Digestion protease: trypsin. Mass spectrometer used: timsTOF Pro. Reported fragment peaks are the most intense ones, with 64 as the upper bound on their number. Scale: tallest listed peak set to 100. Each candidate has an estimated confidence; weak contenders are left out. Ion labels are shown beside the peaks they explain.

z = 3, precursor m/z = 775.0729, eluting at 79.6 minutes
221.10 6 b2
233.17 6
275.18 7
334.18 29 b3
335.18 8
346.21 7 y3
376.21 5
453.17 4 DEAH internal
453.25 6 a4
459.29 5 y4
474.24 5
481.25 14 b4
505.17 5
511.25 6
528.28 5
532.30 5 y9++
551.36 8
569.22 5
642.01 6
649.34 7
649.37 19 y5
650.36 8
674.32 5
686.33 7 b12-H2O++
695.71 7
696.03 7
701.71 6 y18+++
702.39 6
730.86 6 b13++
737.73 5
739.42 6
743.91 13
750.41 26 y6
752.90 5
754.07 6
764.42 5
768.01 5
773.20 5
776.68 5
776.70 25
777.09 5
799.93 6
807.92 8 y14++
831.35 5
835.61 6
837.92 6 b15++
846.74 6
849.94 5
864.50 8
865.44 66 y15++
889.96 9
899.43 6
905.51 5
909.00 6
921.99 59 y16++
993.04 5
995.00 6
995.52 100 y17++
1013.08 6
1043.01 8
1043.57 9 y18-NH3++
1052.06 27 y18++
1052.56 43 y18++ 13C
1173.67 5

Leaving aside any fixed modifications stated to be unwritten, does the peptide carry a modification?
Yes. Modification entry: oxidation to kynurenine on W16.

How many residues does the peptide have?
The peptide has 20 residues.

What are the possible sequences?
{"GYIFIDEAHITEALTW[+3.9949]LAQK": 0.90}